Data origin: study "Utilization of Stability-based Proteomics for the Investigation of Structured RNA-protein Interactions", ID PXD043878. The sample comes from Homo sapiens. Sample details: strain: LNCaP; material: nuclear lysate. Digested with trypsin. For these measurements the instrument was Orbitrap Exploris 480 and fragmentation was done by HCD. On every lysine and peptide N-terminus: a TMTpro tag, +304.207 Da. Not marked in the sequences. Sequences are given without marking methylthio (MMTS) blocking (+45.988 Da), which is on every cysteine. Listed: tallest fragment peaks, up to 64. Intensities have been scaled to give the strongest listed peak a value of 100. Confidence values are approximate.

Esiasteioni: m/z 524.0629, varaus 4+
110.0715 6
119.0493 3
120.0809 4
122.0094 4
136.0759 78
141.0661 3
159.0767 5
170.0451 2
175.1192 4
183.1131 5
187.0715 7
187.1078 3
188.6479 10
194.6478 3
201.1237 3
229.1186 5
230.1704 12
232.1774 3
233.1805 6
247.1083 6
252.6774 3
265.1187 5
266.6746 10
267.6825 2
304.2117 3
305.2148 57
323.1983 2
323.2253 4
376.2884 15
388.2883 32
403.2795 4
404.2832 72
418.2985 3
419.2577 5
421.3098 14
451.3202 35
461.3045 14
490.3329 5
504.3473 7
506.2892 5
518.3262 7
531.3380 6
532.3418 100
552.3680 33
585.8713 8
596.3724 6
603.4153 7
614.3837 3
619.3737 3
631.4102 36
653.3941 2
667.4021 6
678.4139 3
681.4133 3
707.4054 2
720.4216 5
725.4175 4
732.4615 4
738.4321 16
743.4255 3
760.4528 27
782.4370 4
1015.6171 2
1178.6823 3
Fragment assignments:
- 451.3202: y1 +K
- 552.3680: y2 +T
- 681.4133: y3 +E
- 738.4321: y4 +G
- 585.8713: y5++ +K
- 667.4021: y6++ +Y
- 404.2832: b1 +V
- 532.3418: b2 +Q
- 631.4102: b3 +V
- 760.4528: b4 +E
- 678.4139: b6++ +YK
- 267.6825: y2-H2O++
- 720.4216: y4-H2O
- 614.3837: b3-NH3
- 743.4255: b4-NH3
- 376.2884: a1
- 504.3473: a2
- 603.4153: a3
- 732.4615: a4
- 159.0767: internal GE-CO
- 187.0715: internal GE
- 201.1237: internal VE-CO
- 229.1186: internal VE
- 490.3329: internal KG
- 596.3724: internal YK
- 619.3737: internal KGE
- 653.3941: internal YKG
- 707.4054: internal EYK-H2O
- 725.4175: internal EYK
- 782.4370: internal EYKG
- 136.0759: imm(Y)
- 305.2148: whole tag
Best match: VQVEYKGETK (confidence 99%)
Modified residues: only the fixed ones
Chemical formula: C76[13C]21H160N16[15N]6O27
Calculated monoisotopic mass: 2092.2350 Da
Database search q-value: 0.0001
Precursor neutral mass: 2092.222 Da